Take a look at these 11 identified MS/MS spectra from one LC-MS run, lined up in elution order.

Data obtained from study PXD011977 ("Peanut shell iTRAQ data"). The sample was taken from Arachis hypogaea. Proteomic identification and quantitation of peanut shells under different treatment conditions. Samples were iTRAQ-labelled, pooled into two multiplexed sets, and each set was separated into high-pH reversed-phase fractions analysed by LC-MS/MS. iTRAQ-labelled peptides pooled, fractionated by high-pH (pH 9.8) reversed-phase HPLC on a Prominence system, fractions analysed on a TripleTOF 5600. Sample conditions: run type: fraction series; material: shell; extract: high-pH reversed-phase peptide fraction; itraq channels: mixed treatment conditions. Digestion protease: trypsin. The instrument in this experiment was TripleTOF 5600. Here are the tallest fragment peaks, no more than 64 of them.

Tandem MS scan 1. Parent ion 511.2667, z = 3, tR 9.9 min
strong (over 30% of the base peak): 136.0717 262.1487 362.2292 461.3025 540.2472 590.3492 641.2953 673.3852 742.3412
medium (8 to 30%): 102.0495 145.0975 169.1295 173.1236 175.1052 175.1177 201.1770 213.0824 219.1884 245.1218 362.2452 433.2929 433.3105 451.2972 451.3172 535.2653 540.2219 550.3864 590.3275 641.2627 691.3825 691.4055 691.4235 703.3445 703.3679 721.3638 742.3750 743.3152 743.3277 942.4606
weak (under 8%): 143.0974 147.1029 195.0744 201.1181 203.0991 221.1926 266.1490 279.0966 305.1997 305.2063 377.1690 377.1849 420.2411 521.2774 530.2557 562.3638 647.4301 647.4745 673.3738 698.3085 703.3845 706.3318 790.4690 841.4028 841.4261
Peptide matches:
- (+304.21)-GVETVTTYDSR	99%
Peaks accounted for: 175.1177 = y1; 245.1218 = y2-NH3; 262.1487 = y2; 362.2292 = b1; 377.1849 = y3; 433.3105 = a2; 461.3025 = b2; 540.2472 = y4; 562.3638 = a3; 590.3492 = b3; 641.2953 = y5; 673.3852 = b4-H2O; 691.3825 = b4; 742.3412 = y6; 790.4690 = b5; 841.4028 = y7; 942.4606 = y8

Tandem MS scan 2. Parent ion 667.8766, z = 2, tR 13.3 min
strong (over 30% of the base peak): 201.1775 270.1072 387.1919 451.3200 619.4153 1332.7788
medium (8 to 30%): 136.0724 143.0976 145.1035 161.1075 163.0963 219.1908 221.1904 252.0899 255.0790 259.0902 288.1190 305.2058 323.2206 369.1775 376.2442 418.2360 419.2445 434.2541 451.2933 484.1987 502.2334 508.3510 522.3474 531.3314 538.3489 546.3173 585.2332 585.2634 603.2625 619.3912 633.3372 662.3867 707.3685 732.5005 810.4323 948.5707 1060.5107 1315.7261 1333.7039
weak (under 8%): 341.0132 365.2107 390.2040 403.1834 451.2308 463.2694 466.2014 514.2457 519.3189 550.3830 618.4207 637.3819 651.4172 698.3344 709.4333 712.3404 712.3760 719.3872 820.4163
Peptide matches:
- (+42.01)-GSTVDTLPAK(+304.21)	99%
Peaks accounted for: 270.1072 = b3-H2O; 288.1190 = b3; 369.1775 = b4-H2O; 387.1919 = b4; 403.1834 = STVD internal; 451.3200 = y1; 484.1987 = b5-H2O; 522.3474 = y2; 603.2625 = b6; 619.4153 = y3; 698.3344 = b7-H2O; 732.5005 = y4; 948.5707 = y6

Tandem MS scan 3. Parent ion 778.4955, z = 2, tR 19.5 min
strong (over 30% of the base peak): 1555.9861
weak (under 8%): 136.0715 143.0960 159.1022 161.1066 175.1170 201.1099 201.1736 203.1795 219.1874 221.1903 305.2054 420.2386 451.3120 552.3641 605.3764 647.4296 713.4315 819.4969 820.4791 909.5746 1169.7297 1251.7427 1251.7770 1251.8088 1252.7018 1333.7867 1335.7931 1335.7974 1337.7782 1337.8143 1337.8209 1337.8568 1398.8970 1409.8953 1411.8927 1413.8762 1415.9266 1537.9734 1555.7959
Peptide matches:
- (+304.21)-K(+304.21)GDLFLVR	90%
Peaks accounted for: 175.1170 = y1; 647.4296 = y5; 909.5746 = b3; 1169.7297 = b5; 1555.9861 = prec

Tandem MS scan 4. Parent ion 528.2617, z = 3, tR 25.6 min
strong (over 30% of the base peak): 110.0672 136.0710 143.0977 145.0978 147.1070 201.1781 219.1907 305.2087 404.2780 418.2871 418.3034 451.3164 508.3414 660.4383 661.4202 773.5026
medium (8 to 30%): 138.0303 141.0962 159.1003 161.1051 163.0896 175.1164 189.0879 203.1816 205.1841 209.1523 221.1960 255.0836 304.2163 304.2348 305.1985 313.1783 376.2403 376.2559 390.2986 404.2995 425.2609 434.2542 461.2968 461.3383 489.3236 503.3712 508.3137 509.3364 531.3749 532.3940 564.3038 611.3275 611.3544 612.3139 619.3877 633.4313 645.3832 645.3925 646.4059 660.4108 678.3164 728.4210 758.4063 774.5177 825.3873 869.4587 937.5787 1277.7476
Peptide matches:
- (+304.21)-EEDFFGELHR	90%
Peaks accounted for: 175.1164 = y1; 425.2609 = y3; 434.2542 = b1; 611.3275 = y5; 678.3164 = b3; 758.4063 = y6; 825.3873 = b4

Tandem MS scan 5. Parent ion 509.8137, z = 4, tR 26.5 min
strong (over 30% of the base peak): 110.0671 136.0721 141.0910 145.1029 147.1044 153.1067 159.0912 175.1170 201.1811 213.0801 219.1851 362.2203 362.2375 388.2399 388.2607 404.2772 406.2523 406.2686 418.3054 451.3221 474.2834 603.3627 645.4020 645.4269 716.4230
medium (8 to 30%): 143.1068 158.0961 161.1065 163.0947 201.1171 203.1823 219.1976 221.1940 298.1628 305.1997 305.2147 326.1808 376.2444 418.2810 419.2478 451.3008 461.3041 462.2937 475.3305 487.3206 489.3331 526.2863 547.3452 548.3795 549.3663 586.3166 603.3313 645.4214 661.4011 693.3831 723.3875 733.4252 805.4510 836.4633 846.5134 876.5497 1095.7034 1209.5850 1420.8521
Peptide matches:
- (+304.21)-TPLPDIVTIHPPK(+304.21)	90%
Peaks accounted for: 305.2147 = whole tag; 406.2523 = b1; 451.3221 = y1; 474.2834 = y10+++; 548.3795 = y2; 645.4214 = y3; 1095.7034 = y7; 1420.8521 = y10

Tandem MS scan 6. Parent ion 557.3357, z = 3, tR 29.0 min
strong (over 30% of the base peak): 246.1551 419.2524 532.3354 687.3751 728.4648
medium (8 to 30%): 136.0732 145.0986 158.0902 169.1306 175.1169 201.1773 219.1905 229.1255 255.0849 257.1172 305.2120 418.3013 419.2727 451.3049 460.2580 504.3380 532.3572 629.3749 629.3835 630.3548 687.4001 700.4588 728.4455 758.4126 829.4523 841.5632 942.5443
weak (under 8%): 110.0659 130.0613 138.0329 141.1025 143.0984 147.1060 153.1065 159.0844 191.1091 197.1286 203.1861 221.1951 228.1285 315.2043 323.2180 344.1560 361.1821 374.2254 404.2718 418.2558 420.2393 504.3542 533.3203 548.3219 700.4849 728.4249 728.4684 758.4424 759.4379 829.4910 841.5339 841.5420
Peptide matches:
- (+304.21)-NIPVIAAGGIVDAR	99%
Peaks accounted for: 158.0902 = y1-NH3; 175.1169 = y1; 197.1286 = PV internal; 229.1255 = y2-NH3; 246.1551 = y2; 305.2120 = whole tag; 344.1560 = y3-NH3; 361.1821 = y3; 419.2524 = b1; 460.2580 = y4; 504.3380 = a2; 532.3354 = b2; 629.3835 = b3; 630.3548 = y6; 687.3751 = y7; 700.4588 = a4; 728.4648 = b4; 758.4126 = y8; 829.4523 = y9; 841.5420 = b5; 942.5443 = y10

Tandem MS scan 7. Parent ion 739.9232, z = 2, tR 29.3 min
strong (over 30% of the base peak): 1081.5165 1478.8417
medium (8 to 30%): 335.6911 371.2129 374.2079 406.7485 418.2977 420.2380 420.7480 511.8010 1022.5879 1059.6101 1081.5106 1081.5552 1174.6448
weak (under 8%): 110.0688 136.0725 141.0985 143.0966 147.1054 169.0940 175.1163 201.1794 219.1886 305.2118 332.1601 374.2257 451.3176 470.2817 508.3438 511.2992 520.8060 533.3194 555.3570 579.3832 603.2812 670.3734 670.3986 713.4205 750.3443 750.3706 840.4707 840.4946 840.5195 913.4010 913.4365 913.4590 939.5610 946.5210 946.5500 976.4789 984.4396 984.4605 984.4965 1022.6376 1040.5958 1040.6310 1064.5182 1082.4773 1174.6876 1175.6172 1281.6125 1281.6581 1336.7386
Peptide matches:
- (+304.21)-DLSLLQAQMR	90%
Peaks accounted for: 175.1163 = y1; 305.2118 = whole tag; 420.2380 = b1; 533.3194 = b2; 946.5210 = y8; 1059.6101 = y9

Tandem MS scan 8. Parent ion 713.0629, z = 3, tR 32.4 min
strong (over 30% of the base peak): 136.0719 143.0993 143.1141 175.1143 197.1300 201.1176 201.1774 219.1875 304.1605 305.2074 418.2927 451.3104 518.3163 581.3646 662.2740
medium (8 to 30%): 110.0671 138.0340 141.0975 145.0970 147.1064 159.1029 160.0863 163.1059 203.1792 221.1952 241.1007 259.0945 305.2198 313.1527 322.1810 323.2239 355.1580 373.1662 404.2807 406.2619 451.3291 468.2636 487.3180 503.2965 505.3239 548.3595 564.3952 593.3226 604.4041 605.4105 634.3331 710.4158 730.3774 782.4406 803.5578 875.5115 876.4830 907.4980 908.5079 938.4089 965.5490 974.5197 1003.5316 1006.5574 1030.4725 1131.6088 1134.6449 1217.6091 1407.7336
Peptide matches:
- (+304.21)-TVVTSDVQQQIMTINR	90%
Peaks accounted for: 406.2619 = b1; 487.3180 = b2-H2O; 503.2965 = y4; 505.3239 = b2; 604.4041 = b3; 634.3331 = y5; 730.3774 = y6-NH3; 907.4980 = b6; 1003.5316 = y8; 1006.5574 = b7; 1131.6088 = y9; 1134.6449 = b8

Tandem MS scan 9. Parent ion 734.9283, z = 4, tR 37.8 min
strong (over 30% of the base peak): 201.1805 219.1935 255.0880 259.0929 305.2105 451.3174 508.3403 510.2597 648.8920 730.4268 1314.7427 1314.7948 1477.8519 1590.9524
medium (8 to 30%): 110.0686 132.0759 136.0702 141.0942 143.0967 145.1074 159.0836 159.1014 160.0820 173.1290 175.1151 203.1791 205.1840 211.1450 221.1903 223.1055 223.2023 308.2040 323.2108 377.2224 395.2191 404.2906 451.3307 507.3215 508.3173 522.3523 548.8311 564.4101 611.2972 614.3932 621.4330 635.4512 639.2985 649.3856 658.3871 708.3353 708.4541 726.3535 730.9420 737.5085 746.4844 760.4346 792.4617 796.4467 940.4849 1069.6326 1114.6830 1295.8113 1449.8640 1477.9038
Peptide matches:
- (+304.21)-K(+304.21)FETLSYLPPLSDESIGK(+304.21)	99%
Peaks accounted for: 451.3174 = y1; 507.3215 = b3++; 508.3403 = y2; 510.2597 = PPLSD internal; 548.8311 = b4-H2O++; 614.3932 = b5++; 621.4330 = y3; 648.8920 = b6-H2O++; 649.3856 = b6-NH3++; 708.4541 = y4; 730.4268 = y11++; 737.5085 = b1; 1114.6830 = b4; 1314.7948 = b6; 1449.8640 = a7; 1477.8519 = b7; 1590.9524 = b8

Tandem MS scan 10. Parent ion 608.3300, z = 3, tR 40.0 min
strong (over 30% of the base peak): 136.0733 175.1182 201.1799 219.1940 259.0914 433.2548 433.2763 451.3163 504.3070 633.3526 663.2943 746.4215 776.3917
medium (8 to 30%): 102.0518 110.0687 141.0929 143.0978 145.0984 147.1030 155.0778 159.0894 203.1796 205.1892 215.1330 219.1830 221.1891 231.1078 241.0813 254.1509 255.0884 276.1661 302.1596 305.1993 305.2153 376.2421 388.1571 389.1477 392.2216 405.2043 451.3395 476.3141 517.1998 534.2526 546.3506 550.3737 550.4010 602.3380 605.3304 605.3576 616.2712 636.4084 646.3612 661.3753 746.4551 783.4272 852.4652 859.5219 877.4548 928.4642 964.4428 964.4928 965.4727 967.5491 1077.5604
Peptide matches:
- (+304.21)-QAEIISTIEEETR	99%
Peaks accounted for: 175.1182 = y1; 276.1661 = y2; 305.2153 = whole tag; 405.2043 = y3; 433.2763 = b1; 476.3141 = a2; 504.3070 = b2; 534.2526 = y4; 605.3576 = a3; 633.3526 = b3; 663.2943 = y5; 746.4215 = b4; 776.3917 = y6; 859.5219 = b5; 964.4428 = y8; 1077.5604 = y9

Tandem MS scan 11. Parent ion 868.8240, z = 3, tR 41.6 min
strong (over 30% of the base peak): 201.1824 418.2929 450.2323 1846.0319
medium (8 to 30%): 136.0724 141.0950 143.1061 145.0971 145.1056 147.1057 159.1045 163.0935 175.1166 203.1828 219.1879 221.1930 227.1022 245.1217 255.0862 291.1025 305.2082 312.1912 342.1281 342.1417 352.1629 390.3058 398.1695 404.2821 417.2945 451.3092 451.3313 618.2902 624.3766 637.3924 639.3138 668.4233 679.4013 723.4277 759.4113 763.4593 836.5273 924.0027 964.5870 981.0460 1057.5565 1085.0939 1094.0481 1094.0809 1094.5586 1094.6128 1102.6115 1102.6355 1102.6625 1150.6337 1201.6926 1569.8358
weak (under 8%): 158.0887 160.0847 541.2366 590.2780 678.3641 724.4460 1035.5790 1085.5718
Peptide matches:
- (+304.21)-LPEDLYPDRVPITIIDTSSR	90%
Peaks accounted for: 175.1166 = y1; 245.1217 = y2-NH3; 312.1912 = PIT internal; 342.1281 = PED internal; 390.3058 = a1; 418.2929 = b1; 450.2323 = y4; 679.4013 = y12++; 759.4113 = b4; 1035.5790 = b6; 1085.5718 = y10-NH3; 1094.0809 = y19++; 1102.6115 = y10; 1201.6926 = y11; 1569.8358 = y14; 1846.0319 = y16